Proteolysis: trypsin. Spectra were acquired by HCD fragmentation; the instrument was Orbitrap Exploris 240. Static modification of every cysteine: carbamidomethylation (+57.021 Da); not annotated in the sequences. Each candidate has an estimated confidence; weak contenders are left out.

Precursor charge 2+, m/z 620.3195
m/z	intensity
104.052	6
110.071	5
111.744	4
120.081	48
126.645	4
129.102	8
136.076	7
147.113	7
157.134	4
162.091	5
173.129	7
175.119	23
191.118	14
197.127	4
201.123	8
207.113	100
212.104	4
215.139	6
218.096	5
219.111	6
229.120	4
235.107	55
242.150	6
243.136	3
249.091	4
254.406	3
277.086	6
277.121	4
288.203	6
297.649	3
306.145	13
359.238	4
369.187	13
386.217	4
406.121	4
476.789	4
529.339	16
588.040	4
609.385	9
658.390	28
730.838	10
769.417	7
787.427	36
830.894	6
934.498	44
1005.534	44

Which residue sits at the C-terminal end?
Arginine (R).

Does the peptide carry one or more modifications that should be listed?
No modification to report.

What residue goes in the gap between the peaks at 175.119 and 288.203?
The observed gap, 113.084, agrees with the residue mass of leucine or isoleucine (L/I), 113.084.

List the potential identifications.
SFAFEELQIR
Conf.: confident, 99%

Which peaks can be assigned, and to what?
207.113 -> a2, 235.107 -> b2, 120.081 -> imm. F, 934.498 -> y7, 1005.534 -> y8, 787.427 -> y6, 658.390 -> y5, 175.119 -> y1, 529.339 -> y4, 191.118 -> int(FA-CO), 306.145 -> b3, 769.417 -> y6-H2O, 288.203 -> y2, 242.150 -> int(LQ), 219.111 -> int(FA)

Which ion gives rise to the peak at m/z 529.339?
m/z 529.339 represents y4, namely the last 4 residues (LQIR), charge 1+.